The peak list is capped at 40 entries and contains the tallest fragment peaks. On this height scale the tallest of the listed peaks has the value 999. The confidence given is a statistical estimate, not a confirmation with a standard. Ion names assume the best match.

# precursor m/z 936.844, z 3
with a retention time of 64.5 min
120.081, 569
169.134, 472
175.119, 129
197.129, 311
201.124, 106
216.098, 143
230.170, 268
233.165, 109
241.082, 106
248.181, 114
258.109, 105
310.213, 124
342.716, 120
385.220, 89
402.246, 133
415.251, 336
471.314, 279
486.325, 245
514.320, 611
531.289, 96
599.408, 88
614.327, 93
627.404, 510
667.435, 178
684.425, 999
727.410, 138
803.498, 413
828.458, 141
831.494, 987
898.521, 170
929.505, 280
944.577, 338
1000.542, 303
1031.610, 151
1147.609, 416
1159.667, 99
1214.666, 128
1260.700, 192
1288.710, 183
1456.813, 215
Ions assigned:
175.119,y(1)
402.246,y(3)
531.289,y(4)
415.251,b(2)
514.320,b(3)
627.404,b(4)
684.425,b(5)
831.494,b(6)
944.577,b(7)
1031.610,b(8)
1159.667,b(9)
1288.710,b(10)
385.220,y(3)-NH3
614.327,y(5)-CH4SO
727.410,y(6)-CH4SO
828.458,y(7)-CH4SO
929.505,y(8)-CH4SO
1000.542,y(9)-CH4SO
1147.609,y(10)-CH4SO
1260.700,y(11)-CH4SO
1456.813,y(13)-CH4SO
486.325,a(3)
599.408,a(4)
803.498,a(6)
169.134,internal-PV-CO
197.129,internal-PV
201.124,internal-IS
216.098,internal-SQ
258.109,internal-QE
310.213,internal-PVL
120.081,imm F
230.170,cleaved tag
Assignment: [TMT6plex]-GQVIGFISQEPVLFATTIM[Oxidation]ENIR
Assignment confidence: secure, 99%
Mods: a TMT 6/10/11-plex tag on the N-terminus and oxidation on M19
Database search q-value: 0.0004
Protein's organism: Rattus norvegicus
Precursor neutral mass: 2807.510 Da
Stretches of unproven order: G1-Q2, P11-M19, N21-I22

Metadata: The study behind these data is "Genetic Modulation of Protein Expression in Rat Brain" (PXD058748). Derived from Rattus norvegicus. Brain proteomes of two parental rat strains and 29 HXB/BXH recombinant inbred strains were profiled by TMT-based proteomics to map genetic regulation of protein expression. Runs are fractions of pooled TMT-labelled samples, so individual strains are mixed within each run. Sample details: material: whole brain. Proteolysis: trypsin. Peptides were fragmented with HCD and the spectra were recorded on Orbitrap Fusion.